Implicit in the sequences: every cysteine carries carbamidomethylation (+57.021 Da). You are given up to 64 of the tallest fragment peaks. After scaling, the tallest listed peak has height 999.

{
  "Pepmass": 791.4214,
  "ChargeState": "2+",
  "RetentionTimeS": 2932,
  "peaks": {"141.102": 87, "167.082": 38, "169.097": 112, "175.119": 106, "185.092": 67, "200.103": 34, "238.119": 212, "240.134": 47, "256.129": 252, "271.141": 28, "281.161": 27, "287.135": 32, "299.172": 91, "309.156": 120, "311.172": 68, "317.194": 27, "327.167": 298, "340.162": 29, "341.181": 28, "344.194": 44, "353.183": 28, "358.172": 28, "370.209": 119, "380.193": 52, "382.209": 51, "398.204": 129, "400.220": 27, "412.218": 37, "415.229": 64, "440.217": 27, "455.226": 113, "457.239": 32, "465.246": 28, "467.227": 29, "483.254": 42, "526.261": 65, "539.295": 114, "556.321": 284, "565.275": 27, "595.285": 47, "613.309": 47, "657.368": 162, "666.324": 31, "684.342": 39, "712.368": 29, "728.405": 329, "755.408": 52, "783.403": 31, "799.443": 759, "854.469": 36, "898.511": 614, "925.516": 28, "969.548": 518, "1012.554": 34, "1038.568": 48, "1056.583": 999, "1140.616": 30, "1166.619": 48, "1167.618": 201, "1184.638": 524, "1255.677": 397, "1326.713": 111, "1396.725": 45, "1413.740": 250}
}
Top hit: APSAAQSAVAATPAAAAR
Certainty: very strong, 99%
Next best: none found
Modified residues: none | Mass error: +0.7 ppm | Intensity explained: 92% | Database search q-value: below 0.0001 | Measured neutral mass: 1580.828 Da | Residues the ladder does not order: A1-P2, P13-A15
Peak labels: 175.119 (y1), 317.194 (y3), 556.321 (y6), 657.368 (y7), 728.405 (y8), 799.443 (y9), 898.511 (y10), 969.548 (y11), 1056.583 (y12), 1184.638 (y13), 1255.677 (y14), 1326.713 (y15), 1413.740 (y16), 169.097 (b2), 256.129 (b3), 327.167 (b4), 398.204 (b5), 526.261 (b6), 783.403 (b9), 539.295 (y6-NH3), 1038.568 (y12-H2O), 1166.619 (y13-H2O), 1167.618 (y13-NH3), 1396.725 (y16-NH3), 238.119 (b3-H2O), 309.156 (b4-H2O), 380.193 (b5-H2O), 595.285 (b7-H2O), 666.324 (b8-H2O), 141.102 (a2), 299.172 (a4), 370.209 (a5), 755.408 (a9), 167.082 (internal PS-H2O), 185.092 (internal PS), 200.103 (internal AQ), 240.134 (internal PAA), 271.141 (internal AAQ), 287.135 (internal AQS), 311.172 (internal PAAA), 341.181 (internal AATP), 358.172 (internal SAAQ), 382.209 (internal PAAAA), 455.226 (internal PSAAQ)

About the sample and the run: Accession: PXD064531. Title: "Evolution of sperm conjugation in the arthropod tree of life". Conditions of this sample: organism: Cuerna striata; material: spermatostyles (pooled from several males); extract: SDS-PAGE gel slice, in-gel tryptic digest; fraction: gel slice 2. Proteins were cut into peptides with trypsin. MS/MS acquired on Orbitrap Fusion Lumos.